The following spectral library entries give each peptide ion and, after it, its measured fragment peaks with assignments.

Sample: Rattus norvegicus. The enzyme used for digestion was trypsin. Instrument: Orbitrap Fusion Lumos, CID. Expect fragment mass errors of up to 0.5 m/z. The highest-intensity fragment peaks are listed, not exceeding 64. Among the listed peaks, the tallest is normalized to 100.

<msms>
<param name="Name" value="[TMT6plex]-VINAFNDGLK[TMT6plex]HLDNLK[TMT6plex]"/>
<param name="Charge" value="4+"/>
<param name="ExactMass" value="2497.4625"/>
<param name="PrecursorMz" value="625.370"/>
<mz>230.19 376.27 442.52 447.23 484.95 489.32 493.73 499.46 527.44 528.32 537.79 541.63 544.48 547.45 551.00 556.77 570.17 575.76 585.27 588.77 594.56 599.36 603.37 604.38 610.33 616.81 619.31 632.85 643.38 663.34 664.00 665.22 670.95 699.44 700.58 701.68 702.43 708.68 718.37 719.41 724.31 748.60 749.55 757.20 758.25 765.90 766.53 774.51 775.69 776.53 781.28 782.25 787.27 806.11 821.28 831.49 832.46 834.64 854.67 863.16 968.54 1003.53 1004.48 1060.59</mz>
<y>9 28 11 7 15 12 20 100 8 4 9 5 7 26 10 99 6 11 13 8 55 7 31 11 4 21 5 13 5 17 10 8 30 15 6 7 5 29 45 15 8 17 6 14 7 28 20 16 14 5 33 14 12 16 4 17 6 19 7 23 6 32 14 5</y>
<assignment>"" "y1+" "" "" "y6++" "y2+" "" "y9+++" "" "" "y10+++" "" "" "" "" "b11+++" "" "y11+++" "" "" "b12+++" "a4+" "y3+" "y3+ isotope" "b4-NH3+" "" "" "b13+++" "" "" "" "" "b14+++" "" "" "" "" "b15+++" "y4+" "y4+ isotope" "y15+++" "y9++" "" "" "" "b10++" "" "b5+" "" "" "" "" "" "y10++" "" "y5+" "y5+ isotope" "b11++" "" "y11++" "y6+" "b7+" "b7+ isotope" "b8+"</assignment>
</msms>
Match confidence: very strong, 99%

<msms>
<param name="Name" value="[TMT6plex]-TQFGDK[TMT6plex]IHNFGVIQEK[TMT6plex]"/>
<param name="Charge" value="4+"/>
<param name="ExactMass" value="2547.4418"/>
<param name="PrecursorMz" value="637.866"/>
<mz>308.22 317.17 364.95 373.81 376.30 377.28 462.70 487.19 500.69 504.27 505.29 506.30 525.31 540.46 544.14 549.78 562.96 568.83 582.47 586.79 591.16 592.49 593.19 596.03 601.84 602.77 606.31 610.90 615.34 616.30 617.38 621.88 625.00 629.20 630.10 633.33 645.30 672.93 676.22 678.61 682.25 693.46 694.36 711.54 719.46 725.25 729.41 745.61 746.45 747.38 748.28 750.51 778.37 797.93 824.11 845.52 852.80 854.06 888.26 893.83 902.24 903.19 958.70 959.45</mz>
<y>5 2 2 5 15 2 3 1 13 1 20 3 1 5 2 20 2 42 1 2 2 28 1 6 100 5 1 1 7 14 3 1 5 3 6 9 2 3 3 1 40 5 2 2 2 33 1 1 14 4 1 2 2 2 1 1 5 2 2 2 30 6 13 2</y>
<assignment>"" "" "" "y4++" "y1+" "y1+ isotope" "" "" "b9+++" "" "y2+" "y2+ isotope" "" "" "" "b10+++" "" "" "" "" "" "" "" "" "b12+++" "" "" "" "y3-H2O+" "y3-NH3+" "y3-NH3+ isotope" "" "b7++" "" "" "y3+" "" "" "" "" "b14+++" "b8++" "" "" "" "b15+++" "" "" "y4+" "y4+ isotope" "" "" "b5+" "" "" "" "" "" "" "" "b12++" "" "b13++" ""</assignment>
</msms>
Match confidence: very strong, 99%

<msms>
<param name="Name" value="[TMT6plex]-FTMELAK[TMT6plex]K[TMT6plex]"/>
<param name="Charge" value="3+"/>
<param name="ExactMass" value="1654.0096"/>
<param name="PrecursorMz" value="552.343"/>
<mz>230.12 349.20 367.30 376.27 377.22 402.64 403.32 434.49 452.88 458.67 459.31 459.97 473.33 474.16 478.29 499.86 506.07 513.73 514.81 524.05 530.53 531.20 532.25 533.04 534.24 536.50 537.74 540.19 540.95 543.15 546.32 575.35 582.58 589.27 590.07 609.30 610.57 639.26 639.99 640.60 644.37 646.47 649.46 651.60 667.21 671.06 678.66 710.15 713.55 727.45 733.57 738.33 739.52 740.58 741.60 748.27 749.19 750.09 751.06 798.65 804.57 851.47 922.51 1338.82</mz>
<y>7 2 2 7 6 4 1 2 2 1 12 4 1 2 2 2 4 1 1 4 4 2 2 1 2 1 8 2 1 8 11 1 1 5 1 2 3 2 17 7 1 1 4 2 1 1 4 1 20 2 1 8 3 8 3 3 100 39 25 1 1 2 1 1</y>
<assignment>"" "" "y2++" "y1+" "" "" "" "" "" "" "y4++" "" "" "" "b2+" "" "" "" "" "y5++" "" "" "" "" "" "" "" "" "" "" "parent-H2O+++" "" "" "y6++" "" "b3+" "" "" "y7++" "" "" "" "" "" "" "" "" "" "" "" "" "b4+" "b4+ isotope" "" "" "" "" "" "" "" "" "" "" ""</assignment>
</msms>
Match confidence: very strong, 99%